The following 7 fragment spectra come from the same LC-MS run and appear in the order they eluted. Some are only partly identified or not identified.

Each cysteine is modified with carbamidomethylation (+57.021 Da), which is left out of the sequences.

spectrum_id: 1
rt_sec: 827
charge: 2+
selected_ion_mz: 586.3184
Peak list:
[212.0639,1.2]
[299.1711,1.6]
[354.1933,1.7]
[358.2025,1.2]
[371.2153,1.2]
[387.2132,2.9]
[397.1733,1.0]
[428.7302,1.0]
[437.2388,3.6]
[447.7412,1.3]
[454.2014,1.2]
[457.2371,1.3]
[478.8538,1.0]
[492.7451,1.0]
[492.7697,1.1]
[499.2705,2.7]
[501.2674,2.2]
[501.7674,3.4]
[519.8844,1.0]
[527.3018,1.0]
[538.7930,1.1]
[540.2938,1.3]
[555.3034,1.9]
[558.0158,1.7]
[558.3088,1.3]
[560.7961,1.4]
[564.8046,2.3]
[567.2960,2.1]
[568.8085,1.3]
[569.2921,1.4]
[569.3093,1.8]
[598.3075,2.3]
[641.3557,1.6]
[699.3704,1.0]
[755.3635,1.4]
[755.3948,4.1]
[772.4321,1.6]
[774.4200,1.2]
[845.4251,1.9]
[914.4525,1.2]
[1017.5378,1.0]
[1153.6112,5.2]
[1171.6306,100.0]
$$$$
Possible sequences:
  GLAGTGGAAGAGRR 90%
Bond coverage: 5 of 13
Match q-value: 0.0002
Protein match: Serine-pyruvate aminotransferase (CCNA_02687, A0A0H3CB84)
Location: 248-261
Precursor neutral mass: 1170.622 Da
Stretches of unproven order: G1-L2, A3-G4, G7-R13
Annotation: 1171.6306 prec, 755.3948 y9-NH3, 437.2388 y10++, 499.2705 b13++, 501.2674 y12++, 567.2960 b8-H2O, 772.4321 y9, 299.1711 b4, 641.3557 y7-NH3, 457.2371 b6, 358.2025 y8++, 371.2153 y3-NH3, 428.7302 y10-NH3++, 492.7451 y12-NH3++

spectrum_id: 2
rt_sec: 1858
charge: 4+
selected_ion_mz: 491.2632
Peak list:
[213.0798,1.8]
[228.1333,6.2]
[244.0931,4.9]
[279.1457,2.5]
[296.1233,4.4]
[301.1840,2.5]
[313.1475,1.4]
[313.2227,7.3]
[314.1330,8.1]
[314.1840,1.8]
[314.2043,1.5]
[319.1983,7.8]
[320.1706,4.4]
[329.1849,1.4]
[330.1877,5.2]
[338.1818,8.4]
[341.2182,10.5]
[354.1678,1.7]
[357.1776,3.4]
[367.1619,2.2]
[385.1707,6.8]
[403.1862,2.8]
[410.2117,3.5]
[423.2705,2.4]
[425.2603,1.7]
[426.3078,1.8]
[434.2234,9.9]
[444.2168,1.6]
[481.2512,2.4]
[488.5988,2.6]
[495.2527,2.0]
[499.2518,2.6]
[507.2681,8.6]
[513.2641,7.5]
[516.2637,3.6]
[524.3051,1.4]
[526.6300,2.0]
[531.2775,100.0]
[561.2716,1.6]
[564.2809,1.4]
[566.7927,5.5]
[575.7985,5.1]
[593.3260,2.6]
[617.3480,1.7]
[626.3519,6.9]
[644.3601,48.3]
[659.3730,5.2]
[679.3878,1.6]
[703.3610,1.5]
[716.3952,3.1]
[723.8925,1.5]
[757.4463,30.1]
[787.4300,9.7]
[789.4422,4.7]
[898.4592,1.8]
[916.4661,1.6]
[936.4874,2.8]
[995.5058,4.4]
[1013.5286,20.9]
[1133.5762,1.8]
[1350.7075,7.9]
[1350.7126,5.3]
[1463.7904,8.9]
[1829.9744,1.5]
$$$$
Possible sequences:
  AAGADLISIHPEAGPHLHR 50%
  AAGADIISIHPEAGPHLHR 50%
Precursor neutral mass: 1961.024 Da
Annotation, taking the likeliest candidate: 1013.5286 y9, 787.4300 y7, 1463.7904 y13, 507.2681 y9++, 338.1818 internal SIH, 1350.7075 y12, 513.2641 b16+++, 566.7927 y10-H2O++, 330.1877 y5++, 659.3730 y5, 575.7985 y10++, 244.0931 internal GAD, 320.1706 internal SIH-H2O, 995.5058 y9-H2O, 357.1776 internal GADL, 716.3952 y6, 488.5988 y13+++, 499.2518 b6, 898.4592 y8-H2O, 1133.5762 y10-NH3, 425.2603 y3, 916.4661 y8, 723.8925 y13-NH3++

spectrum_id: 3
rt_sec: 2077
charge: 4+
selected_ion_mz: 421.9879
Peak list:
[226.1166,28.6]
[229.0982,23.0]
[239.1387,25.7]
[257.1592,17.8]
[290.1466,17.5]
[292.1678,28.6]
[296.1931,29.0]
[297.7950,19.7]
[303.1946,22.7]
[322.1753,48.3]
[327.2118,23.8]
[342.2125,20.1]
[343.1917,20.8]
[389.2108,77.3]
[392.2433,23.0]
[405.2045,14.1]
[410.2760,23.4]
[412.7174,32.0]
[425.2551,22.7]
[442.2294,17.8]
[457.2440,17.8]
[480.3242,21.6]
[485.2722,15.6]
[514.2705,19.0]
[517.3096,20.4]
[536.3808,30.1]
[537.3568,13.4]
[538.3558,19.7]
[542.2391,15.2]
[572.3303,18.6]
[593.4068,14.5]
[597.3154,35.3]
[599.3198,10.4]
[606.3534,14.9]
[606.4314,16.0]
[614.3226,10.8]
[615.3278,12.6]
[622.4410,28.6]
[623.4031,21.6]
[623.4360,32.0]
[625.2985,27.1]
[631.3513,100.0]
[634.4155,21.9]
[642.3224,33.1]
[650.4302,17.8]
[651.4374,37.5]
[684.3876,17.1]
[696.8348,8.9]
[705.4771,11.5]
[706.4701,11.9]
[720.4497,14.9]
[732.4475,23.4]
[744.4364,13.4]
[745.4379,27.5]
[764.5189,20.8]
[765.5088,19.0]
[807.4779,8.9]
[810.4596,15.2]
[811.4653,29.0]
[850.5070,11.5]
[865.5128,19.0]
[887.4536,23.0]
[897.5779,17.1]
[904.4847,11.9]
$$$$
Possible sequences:
  MGLRPILCINKVDR 90%
Bond coverage: 5 of 13
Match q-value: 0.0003
Protein match: Large ribosomal subunit assembly factor BipA (bipA, A0A0H3C6J8)
Location: 121-134
Precursor neutral mass: 1683.922 Da
Stretches of unproven order: M1-C8, D13-R14
Annotation: 631.3513 y5, 389.2108 y3, 517.3096 y4, 290.1466 y2, 744.4364 y6, 614.3226 y5-NH3

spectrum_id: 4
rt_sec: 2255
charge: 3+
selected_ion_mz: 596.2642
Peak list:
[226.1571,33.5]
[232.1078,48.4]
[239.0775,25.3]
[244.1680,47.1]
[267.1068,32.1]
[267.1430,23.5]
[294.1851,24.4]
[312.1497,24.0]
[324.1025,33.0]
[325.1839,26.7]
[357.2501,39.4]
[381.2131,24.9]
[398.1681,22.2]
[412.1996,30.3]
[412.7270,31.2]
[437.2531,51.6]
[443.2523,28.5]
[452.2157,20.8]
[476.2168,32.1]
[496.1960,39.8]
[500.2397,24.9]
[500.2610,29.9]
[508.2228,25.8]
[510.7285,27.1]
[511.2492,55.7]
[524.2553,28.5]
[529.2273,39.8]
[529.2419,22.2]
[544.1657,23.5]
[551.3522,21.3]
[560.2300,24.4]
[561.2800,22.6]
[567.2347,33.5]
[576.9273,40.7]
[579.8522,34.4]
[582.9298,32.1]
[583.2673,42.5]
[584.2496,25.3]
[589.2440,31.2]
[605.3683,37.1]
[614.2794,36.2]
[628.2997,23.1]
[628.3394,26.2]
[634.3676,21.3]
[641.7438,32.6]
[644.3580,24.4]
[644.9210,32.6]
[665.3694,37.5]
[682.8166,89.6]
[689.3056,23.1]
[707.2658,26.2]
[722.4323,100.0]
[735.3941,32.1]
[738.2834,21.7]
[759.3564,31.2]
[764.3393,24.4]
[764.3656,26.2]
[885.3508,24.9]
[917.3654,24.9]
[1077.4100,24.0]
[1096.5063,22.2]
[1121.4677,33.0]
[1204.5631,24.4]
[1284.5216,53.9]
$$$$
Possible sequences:
  CVYCMAEHMTFLPK 90%
Bond coverage: 6 of 13
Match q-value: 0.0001
Protein match: GTP 3',8-cyclase (moaA, Q9AC48)
Location: 46-59
Precursor neutral mass: 1785.771 Da
Stretches of unproven order: C1-V2, M5-M9, T10-F11, P13-K14
Annotation: 682.8166 y11++, 232.1078 a2, 244.1680 y2, 357.2501 y3, 605.3683 y5, 226.1571 y2-H2O, 294.1851 y5-H2O++, 764.3393 y12++, 1204.5631 y10

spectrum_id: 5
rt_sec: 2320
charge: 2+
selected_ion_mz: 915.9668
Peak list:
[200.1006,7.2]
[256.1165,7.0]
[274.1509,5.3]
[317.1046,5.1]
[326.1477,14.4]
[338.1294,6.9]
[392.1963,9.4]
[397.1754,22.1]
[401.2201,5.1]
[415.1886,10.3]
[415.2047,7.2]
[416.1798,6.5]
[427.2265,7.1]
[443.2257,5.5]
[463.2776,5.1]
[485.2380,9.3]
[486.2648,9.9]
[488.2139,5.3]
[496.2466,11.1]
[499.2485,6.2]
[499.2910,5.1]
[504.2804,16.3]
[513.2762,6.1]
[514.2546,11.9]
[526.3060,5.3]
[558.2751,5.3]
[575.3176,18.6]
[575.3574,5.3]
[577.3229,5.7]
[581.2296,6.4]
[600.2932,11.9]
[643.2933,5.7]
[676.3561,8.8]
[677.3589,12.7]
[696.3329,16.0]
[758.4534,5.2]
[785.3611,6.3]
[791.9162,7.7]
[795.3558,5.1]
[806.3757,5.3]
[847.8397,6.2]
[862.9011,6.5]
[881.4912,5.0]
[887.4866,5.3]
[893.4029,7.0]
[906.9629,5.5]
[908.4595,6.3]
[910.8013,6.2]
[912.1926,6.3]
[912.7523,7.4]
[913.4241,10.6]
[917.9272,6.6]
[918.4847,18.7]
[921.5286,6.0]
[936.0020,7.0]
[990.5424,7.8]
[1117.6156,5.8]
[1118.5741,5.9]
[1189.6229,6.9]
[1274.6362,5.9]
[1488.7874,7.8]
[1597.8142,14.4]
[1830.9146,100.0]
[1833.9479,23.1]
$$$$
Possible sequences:
  SAGGAAVEAQAEITALTDR 90%
Bond coverage: 7 of 18
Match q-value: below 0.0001
Protein match: Family 67 glycosyl hydrolase protein (CCNA_00578, A0A0H3C783)
Location: 628-646
Precursor neutral mass: 1829.919 Da
Stretches of unproven order: S1-A6, A9-A11, E12-I13, L16-R19
Annotation: 397.1754 b6-H2O, 918.4847 y8, 575.3176 y5, 504.2804 y4, 696.3329 b9-H2O, 326.1477 b5-H2O, 1597.8142 y16-H2O, 514.2546 b7, 496.2466 b7-H2O, 913.4241 b11, 415.1886 b6, 486.2648 y4-H2O, 676.3561 y6, 200.1006 internal GAA, 643.2933 b8, 906.9629 prec-H2O++, 558.2751 y5-NH3

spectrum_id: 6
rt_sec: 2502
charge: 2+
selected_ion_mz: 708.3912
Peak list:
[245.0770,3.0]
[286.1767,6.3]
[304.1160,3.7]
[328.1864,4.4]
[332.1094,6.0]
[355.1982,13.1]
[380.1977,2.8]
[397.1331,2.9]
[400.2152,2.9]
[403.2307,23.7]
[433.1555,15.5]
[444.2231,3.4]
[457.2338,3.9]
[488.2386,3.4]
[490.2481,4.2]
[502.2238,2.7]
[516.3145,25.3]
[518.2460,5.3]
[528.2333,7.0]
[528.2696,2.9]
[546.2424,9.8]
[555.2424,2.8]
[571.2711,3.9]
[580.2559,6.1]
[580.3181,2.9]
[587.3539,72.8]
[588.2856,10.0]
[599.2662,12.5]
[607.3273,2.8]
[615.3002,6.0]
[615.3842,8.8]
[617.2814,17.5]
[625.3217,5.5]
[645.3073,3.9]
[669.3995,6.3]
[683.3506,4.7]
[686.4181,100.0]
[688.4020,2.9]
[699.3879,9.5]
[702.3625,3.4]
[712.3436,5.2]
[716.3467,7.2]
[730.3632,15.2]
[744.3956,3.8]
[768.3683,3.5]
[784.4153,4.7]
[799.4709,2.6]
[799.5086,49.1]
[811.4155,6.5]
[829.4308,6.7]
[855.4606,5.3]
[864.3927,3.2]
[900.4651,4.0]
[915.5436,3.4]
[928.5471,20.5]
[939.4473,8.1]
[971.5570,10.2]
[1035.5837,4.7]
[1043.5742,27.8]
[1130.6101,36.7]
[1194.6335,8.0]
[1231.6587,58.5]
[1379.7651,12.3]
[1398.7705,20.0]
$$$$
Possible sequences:
  ALTSDEIVALVER 99%
Bond coverage: 9 of 12
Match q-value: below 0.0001
Protein match: NADH-dependent flavin oxidoreductase (CCNA_03179, A0A0H3CAY7)
Location: 144-156
Precursor neutral mass: 1414.768 Da
Stretches of unproven order: A1-L2, V11-R13
Annotation: 686.4181 y6, 587.3539 y5, 1231.6587 y11, 799.5086 y7, 1130.6101 y10, 1043.5742 y9, 516.3145 y4, 403.2307 y3, 928.5471 y8, 617.2814 b6, 433.1555 internal TSDE, 730.3632 b7, 355.1982 b4-H2O, 599.2662 b6-H2O, 699.3879 prec-H2O++, 829.4308 b8, 811.4155 b8-H2O, 286.1767 b3, 669.3995 y6-NH3, 332.1094 internal SDE, 712.3436 b7-H2O, 900.4651 b9, 457.2338 internal DEIV, 304.1160 internal TSD, 488.2386 b5, 245.0770 internal DE, 607.3273 y11-H2O++

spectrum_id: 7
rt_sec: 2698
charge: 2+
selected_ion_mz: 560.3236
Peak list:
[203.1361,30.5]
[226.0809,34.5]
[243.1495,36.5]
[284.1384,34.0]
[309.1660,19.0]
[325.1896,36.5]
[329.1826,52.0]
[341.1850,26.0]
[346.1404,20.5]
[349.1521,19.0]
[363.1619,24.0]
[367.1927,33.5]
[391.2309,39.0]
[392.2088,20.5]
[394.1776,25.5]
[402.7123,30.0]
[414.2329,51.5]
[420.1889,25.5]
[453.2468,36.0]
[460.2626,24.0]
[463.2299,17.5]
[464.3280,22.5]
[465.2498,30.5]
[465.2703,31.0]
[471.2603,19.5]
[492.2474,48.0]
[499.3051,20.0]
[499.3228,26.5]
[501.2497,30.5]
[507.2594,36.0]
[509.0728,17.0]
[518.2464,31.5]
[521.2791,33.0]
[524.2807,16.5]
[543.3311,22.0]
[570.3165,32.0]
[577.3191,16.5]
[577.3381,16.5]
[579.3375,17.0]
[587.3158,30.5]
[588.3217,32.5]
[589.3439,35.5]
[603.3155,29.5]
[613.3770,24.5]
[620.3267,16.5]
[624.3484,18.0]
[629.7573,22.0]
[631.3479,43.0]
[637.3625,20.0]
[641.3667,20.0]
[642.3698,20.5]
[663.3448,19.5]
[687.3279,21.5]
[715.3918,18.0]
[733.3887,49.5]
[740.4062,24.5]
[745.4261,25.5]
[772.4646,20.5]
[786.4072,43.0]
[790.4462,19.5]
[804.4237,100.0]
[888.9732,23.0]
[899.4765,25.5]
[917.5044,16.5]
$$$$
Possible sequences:
  YVQTLQALLA 90%
Bond coverage: 4 of 9
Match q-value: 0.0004
Protein match: N-formimino-L-glutamate deiminase (CCNA_01012, A0A0H3C6Y1)
Location: 450-459
Precursor neutral mass: 1118.633 Da
Stretches of unproven order: Y1-T4, L5-Q6, L9-A10
Annotation: 804.4237 b7, 733.3887 b6, 492.2474 b4, 786.4072 b7-H2O, 203.1361 y2, 587.3158 b5-H2O, 917.5044 b8

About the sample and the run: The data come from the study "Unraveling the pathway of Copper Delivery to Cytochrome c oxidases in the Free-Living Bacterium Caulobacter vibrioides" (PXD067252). Species sampled: Caulobacter vibrioides NA1000. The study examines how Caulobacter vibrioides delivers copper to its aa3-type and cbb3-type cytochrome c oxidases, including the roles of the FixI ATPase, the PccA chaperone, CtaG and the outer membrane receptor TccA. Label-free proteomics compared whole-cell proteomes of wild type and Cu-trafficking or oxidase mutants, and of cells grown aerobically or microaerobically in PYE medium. Experimental condition: strain: NA1000; material: whole cells. Proteolysis: trypsin. Recorded on timsTOF Pro.